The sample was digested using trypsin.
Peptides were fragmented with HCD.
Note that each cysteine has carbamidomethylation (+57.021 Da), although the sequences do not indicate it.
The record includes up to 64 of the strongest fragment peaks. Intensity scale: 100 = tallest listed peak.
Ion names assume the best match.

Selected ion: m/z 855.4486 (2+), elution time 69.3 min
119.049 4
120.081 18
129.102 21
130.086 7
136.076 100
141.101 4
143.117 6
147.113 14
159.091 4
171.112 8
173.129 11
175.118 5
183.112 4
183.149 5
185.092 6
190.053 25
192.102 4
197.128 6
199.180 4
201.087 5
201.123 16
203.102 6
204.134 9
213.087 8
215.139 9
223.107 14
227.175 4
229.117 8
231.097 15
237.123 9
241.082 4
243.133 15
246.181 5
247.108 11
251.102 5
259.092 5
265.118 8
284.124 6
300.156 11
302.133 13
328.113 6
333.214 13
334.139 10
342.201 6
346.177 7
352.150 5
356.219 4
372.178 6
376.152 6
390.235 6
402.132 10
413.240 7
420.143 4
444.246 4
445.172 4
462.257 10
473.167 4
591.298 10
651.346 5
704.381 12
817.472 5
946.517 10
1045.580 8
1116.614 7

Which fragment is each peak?
129.102 = y1-H2O, 130.086 = y1-NH3, 136.076 = immonium Y, 143.117 = AV-CO internal, 147.113 = y1, 171.112 = AV internal, 173.129 = a2, 183.112 = b2-H2O, 199.180 = IL-CO internal, 201.087 = EA internal, 201.123 = b2, 203.102 = TE-CO internal, 213.087 = TE-H2O internal, 215.139 = EI-CO internal, 223.107 = SY-CO internal, 227.175 = IL internal, 229.117 = VE internal, 231.097 = TE internal, 237.123 = YT-CO internal, 241.082 = EE-H2O internal, 243.133 = EI internal, 246.181 = y2, 247.108 = YT-H2O internal, 251.102 = SY internal, 259.092 = EE internal, 265.118 = YT internal, 284.124 = TEA-H2O internal, 300.156 = EAV internal, 302.133 = TEA internal, 333.214 = y3, 334.139 = SYT-H2O internal, 342.201 = VEI internal, 346.177 = b3-H2O, 352.150 = SYT internal, 356.219 = EIL internal, 372.178 = LEE internal, 413.240 = AVEI internal, 444.246 = y4-H2O, 462.257 = y4, 591.298 = y5, 704.381 = y6, 817.472 = y7, 946.517 = y8, 1045.580 = y9, 1116.614 = y10

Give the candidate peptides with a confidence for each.
LSYTEAVEILEESVK (prob. 99%)